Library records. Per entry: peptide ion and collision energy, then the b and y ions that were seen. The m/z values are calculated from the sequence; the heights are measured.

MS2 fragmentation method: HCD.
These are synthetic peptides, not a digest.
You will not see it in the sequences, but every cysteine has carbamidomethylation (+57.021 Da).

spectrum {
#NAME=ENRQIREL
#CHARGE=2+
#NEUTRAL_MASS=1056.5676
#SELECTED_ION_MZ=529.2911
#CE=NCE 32
(132.102 6) "y1+"
(399.222 30) "b6++"
(400.194 10) "b3+"
(407.748 7) "y6++"
(417.246 18) "y3+"
(463.744 47) "b7++"
(464.770 100) "y7++"
(528.253 7) "b4+"
(530.330 20) "y4+"
(641.337 15) "b5+"
(658.388 22) "y5+"
}

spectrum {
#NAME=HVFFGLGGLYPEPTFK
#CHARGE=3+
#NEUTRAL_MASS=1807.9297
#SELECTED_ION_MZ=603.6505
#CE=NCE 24
(237.135 1) "b2+"
(351.192 3) "b6++"
(359.692 24) "y6++"
(379.703 12) "b7++"
(408.214 11) "b8++"
(441.224 16) "y7++"
(464.756 7) "b9++"
(492.282 14) "y4+"
(588.293 7) "b5+"
(621.324 2) "y5+"
(701.377 7) "b6+"
(718.377 100) "y6+"
(758.398 4) "b7+"
(815.420 51) "b8+"
(881.440 29) "y7+"
(928.504 52) "b9+"
(994.524 1) "y8+"
(1051.546 1) "y9+"
(1091.567 8) "b10+"
(1108.567 3) "y10+"
}

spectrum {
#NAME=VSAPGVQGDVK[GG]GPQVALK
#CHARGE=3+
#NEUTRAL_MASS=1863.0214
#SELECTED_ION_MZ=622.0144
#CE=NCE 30
(147.113 7) "y1+"
(187.108 11) "b2+"
(258.145 1) "b3+"
(260.197 5) "y2+"
(328.211 2) "y6++"
(331.234 8) "y3+"
(356.721 2) "y7++"
(412.219 2) "b5+"
(430.302 3) "y4+"
(477.790 7) "y8++"
(511.287 1) "b6+"
(527.324 4) "y9++"
(613.349 2) "y11++"
(639.346 1) "b7+"
(655.414 10) "y6+"
(677.378 4) "y12++"
(696.367 1) "b8+"
(712.435 34) "y7+"
(726.912 2) "y13++"
(755.423 6) "y14++"
(803.949 100) "y15++"
(811.394 2) "b9+"
(839.468 16) "y16++"
(882.984 6) "y17++"
(954.573 9) "y8+"
(1053.641 4) "y9+"
(1168.668 2) "y10+"
(1225.690 9) "y11+"
(1353.749 3) "y12+"
}